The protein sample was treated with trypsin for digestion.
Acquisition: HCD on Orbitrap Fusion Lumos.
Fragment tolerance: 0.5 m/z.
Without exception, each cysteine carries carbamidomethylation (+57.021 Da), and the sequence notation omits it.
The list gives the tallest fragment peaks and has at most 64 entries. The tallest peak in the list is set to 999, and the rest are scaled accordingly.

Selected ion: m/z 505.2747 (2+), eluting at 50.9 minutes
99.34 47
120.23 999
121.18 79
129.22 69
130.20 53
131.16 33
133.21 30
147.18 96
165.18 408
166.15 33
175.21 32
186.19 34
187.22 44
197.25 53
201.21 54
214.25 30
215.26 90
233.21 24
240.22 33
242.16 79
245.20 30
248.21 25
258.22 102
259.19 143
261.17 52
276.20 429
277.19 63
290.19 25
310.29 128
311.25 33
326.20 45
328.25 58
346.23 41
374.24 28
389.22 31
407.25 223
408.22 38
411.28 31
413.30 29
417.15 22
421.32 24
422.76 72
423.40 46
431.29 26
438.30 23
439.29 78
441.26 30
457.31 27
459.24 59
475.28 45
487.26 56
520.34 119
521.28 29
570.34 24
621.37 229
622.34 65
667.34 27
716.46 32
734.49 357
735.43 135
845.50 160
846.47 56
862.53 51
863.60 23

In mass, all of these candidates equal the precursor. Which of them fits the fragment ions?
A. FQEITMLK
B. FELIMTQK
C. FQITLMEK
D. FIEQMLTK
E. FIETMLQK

FQITLMEK (C).

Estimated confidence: firm, 99%
Peaks accounted for: 129.22 is y1-H2O+ | 147.18 is y1+ | 248.21 is a2+ | 258.22 is b2-H2O+ or y2-H2O+ | 259.19 is b2-NH3+ or y2-NH3+ | 276.20 is y2+ or b2+ | 407.25 is y3+ | 408.22 is y3+ iso1 | 520.34 is y4+ | 521.28 is y4+ iso1 | 621.37 is y5+ | 622.34 is y5+ iso1 | 734.49 is y6+ | 735.43 is y6+ iso1 | 845.50 is b7-H2O+ or y7-NH3+ | 862.53 is y7+